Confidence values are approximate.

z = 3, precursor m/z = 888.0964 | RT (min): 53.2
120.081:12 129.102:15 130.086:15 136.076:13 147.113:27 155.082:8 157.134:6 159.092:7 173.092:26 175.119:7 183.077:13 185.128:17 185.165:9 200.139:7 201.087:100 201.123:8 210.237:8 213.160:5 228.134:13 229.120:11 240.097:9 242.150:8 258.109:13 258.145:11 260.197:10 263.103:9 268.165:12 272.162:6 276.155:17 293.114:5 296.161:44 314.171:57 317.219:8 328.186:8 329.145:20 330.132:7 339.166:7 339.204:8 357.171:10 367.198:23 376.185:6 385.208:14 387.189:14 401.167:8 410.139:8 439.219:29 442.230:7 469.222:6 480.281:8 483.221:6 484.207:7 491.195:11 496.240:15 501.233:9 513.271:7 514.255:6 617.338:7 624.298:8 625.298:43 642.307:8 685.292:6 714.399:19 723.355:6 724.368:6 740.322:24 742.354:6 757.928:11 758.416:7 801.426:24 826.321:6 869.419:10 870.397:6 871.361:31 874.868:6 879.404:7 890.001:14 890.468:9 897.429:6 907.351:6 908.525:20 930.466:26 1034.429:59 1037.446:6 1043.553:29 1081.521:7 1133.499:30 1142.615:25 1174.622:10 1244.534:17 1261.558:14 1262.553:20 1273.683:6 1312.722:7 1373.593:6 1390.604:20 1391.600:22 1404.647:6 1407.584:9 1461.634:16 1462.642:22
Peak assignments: y1 147.113 | y3 317.219 | y4 480.281 | y5 617.338 | y6 714.399 | y7 801.426 | y8 930.466 | y9 1043.553 | y10 1142.615 | y12 1312.722 | y19^2 1081.521 | b3 272.162 | b4 387.189 | b5 501.233 | b13 1407.584 | y1-H2O 129.102 | y1-NH3 130.086 | y9-H2O^2 513.271 | b5-H2O 483.221 | b5-NH3 484.207 | imm(F) 120.081 | imm(Y) 136.076
Candidates:
#1 TGIDNPMFDTEEGIVLESPHYAVK | 99%
Elemental formula: C118H180N28O40S; Precursor mass error: +1.6 ppm; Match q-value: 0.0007; Protein match: Protein PALS1 (PALS1, Q8N3R9); Protein positions: 97-120; Neutral mass: 2661.267 Da; Residues the ladder does not order: T1-I3, P6-E12, A22-V23
Further peaks fit a co-eluting peptide: FDLQVEHPYQFLLK (2+, m/z 888.97): y2 260.197 | b2 263.103 | b3 376.185 | b7 869.419 | y7 908.525 | y9 1174.622

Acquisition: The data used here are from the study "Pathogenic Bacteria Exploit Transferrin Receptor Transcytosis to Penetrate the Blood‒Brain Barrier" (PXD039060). Species of origin: Homo sapiens. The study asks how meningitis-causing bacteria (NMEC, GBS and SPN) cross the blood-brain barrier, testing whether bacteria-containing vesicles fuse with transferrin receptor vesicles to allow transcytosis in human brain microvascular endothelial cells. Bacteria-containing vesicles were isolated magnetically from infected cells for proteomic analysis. Conditions of this sample: strain: HBMEC (human brain microvascular endothelial cells). The digestion used trypsin. Instrument: Q Exactive HF (fragmentation by HCD).